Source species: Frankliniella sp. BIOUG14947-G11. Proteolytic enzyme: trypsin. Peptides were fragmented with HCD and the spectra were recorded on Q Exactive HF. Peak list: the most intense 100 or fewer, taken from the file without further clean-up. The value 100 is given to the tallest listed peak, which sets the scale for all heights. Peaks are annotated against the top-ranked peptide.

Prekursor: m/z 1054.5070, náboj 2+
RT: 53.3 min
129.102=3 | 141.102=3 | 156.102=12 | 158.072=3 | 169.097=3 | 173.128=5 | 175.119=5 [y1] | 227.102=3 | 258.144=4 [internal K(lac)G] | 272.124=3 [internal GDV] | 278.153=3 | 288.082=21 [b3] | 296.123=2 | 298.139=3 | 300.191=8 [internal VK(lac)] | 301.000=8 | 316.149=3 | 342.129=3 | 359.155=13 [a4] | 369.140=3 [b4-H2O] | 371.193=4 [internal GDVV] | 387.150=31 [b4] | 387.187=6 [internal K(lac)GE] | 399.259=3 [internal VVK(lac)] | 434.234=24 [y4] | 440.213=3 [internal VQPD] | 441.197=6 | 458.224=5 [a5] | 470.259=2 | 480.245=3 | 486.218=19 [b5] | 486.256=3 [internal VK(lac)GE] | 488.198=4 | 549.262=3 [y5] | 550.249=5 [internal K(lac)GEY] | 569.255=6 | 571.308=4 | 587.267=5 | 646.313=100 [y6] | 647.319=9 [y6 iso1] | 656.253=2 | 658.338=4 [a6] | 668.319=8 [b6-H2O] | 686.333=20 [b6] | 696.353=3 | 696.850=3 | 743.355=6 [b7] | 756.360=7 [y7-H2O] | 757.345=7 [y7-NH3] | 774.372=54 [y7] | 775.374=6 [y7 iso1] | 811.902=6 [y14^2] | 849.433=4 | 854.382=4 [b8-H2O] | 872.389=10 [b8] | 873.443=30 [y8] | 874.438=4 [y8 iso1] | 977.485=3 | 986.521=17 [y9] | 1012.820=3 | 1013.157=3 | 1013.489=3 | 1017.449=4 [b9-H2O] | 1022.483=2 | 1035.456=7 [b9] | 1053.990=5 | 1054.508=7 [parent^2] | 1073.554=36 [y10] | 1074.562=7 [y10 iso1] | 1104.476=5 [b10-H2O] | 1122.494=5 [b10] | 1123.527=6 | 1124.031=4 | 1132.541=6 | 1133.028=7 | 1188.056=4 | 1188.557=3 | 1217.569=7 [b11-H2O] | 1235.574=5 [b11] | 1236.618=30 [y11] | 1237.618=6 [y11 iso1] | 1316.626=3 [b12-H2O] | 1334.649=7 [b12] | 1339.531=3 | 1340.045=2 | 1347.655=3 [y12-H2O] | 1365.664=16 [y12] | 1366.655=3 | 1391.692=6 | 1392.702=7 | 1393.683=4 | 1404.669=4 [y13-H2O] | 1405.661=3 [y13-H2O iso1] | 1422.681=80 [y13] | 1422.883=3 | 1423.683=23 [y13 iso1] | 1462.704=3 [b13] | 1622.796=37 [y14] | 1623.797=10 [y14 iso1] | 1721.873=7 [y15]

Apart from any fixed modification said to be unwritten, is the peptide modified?
Yes, the following: lactylation on K6.

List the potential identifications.
DGDVVK(lac)GEYSLVQPDGTTR
Estimated probability: 90%

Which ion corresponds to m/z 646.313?
The ion observed at m/z 646.313 is y6. It represents the last 6 residues (PDGTTR), charge 1+.